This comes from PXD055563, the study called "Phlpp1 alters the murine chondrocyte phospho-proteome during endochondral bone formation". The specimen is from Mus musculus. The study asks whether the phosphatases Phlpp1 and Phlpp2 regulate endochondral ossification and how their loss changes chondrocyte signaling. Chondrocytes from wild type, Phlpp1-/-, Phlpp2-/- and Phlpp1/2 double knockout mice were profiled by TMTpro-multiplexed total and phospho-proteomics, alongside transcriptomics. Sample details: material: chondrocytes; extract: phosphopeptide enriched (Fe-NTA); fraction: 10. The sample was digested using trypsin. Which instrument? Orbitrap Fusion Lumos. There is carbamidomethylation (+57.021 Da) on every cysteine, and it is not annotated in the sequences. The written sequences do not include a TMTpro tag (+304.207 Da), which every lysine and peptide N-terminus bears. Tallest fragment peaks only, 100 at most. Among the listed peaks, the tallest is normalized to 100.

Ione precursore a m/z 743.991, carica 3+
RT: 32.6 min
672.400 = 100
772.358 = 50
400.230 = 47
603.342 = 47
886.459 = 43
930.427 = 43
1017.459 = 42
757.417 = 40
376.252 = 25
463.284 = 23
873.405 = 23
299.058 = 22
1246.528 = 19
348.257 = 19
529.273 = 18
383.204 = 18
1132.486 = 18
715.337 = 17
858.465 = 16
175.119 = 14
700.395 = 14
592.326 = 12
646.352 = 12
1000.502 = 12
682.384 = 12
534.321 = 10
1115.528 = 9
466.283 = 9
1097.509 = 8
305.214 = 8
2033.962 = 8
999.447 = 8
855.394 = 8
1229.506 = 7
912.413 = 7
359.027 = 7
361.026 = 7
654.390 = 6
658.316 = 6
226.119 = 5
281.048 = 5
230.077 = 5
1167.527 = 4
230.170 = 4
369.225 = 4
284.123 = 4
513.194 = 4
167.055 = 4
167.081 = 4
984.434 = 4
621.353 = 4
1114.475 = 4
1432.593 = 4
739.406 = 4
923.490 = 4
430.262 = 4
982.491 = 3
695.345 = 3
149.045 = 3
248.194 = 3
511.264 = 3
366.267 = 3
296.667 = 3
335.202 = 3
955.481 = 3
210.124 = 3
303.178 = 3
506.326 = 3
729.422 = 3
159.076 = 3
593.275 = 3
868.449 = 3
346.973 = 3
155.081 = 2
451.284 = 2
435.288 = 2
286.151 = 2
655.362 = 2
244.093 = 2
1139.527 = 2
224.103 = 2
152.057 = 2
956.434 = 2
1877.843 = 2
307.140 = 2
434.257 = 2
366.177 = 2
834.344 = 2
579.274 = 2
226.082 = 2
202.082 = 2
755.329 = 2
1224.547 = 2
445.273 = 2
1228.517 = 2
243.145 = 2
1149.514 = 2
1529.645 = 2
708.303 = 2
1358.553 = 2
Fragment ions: {"y1": 175.119, "y2": 303.178, "y3": 400.230, "y4": 529.273, "y5": 658.316, "y6": 715.337, "y7": 772.358, "y8": 873.405, "y9": 930.427, "y10": 1017.459, "y11": 1132.486, "y12": 1246.528, "y14": 1432.593, "y15": 1529.645, "b1": 376.252, "b2": 463.284, "b3": 534.321, "b6": 855.394, "b7": 984.434, "y2-NH3": 286.151, "y3-NH3": 383.204, "y4-H2O": 511.264, "y7-NH3": 755.329, "y9-H2O": 912.413, "y10-H2O": 999.447, "y11-H2O": 1114.475, "y12-H2O": 1228.517, "y12-NH3": 1229.506, "y13-NH3": 1358.553, "b2-H2O": 445.273, "b4-H3PO4": 603.342, "b5-H3PO4": 700.395, "b6-H3PO4": 757.417, "b7-H3PO4": 886.459, "b8-H3PO4": 1000.502, "b9-H3PO4": 1115.528, "a1": 348.257, "a2": 435.288, "a3": 506.326, "int. PG": 155.081, "int. SA": 159.076, "int. ND-CO": 202.082, "int. EN-H2O": 226.082, "int. PQ": 226.119, "int. ND": 230.077, "int. EN": 244.093, "int. PGE": 284.123, "int. PGEND": 513.194, "tag ion": 305.214}
Interpretation: ASAS(ph)PGENDSGTGGEEPQR [high, 99%]
Modified residues: phosphorylation on S4
Elemental formula: C79[13C]7H138N25[15N]2O40P
Theoretical neutral mass: 2228.9508 Da
Bond coverage: 18 of 18
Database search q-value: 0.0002
Protein's organism: Mus musculus
Residues whose order the peaks leave open: none